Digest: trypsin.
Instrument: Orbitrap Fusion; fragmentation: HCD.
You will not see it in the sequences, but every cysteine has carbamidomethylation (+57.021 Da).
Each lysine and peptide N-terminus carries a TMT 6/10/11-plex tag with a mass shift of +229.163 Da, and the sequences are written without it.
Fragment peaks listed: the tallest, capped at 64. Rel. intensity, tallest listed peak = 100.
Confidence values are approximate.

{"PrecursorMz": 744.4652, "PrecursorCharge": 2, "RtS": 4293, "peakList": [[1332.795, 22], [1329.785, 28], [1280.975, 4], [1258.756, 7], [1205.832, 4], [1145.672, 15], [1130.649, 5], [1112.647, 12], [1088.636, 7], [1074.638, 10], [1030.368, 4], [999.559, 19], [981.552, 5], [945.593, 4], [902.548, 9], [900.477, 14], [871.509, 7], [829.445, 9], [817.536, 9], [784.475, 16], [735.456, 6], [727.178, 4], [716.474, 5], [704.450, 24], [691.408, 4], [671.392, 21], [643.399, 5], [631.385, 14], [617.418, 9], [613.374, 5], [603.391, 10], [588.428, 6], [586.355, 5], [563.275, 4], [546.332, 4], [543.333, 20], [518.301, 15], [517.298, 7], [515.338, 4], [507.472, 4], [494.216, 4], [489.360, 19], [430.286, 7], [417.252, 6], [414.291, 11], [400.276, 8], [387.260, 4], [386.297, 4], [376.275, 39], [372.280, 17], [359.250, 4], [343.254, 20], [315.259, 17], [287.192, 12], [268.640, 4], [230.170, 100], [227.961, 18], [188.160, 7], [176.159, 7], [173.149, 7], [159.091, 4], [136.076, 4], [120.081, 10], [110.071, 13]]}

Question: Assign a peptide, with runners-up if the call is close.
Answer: LAEQLSQLK (confident)

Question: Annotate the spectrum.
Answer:
230.170: cleaved tag
315.259: a(1)
343.254: b(1)
359.250: y(1)-NH3
376.275: y(1)
386.297: a(2)
414.291: b(2)
489.360: y(2)
515.338: a(3)
543.333: b(3)
617.418: y(3)
643.399: a(4)
671.392: b(4)
704.450: y(4)
735.456: parent-H2O^2
784.475: b(5)
817.536: y(5)
871.509: b(6)
945.593: y(6)
981.552: b(7)-H2O
999.559: b(7)
1074.638: y(7)
1112.647: b(8)
1145.672: y(8)

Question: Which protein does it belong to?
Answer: Restin homolog (CLIP-190, Q9VJE5), residues 1439 to 1447.

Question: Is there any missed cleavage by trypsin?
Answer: There are none.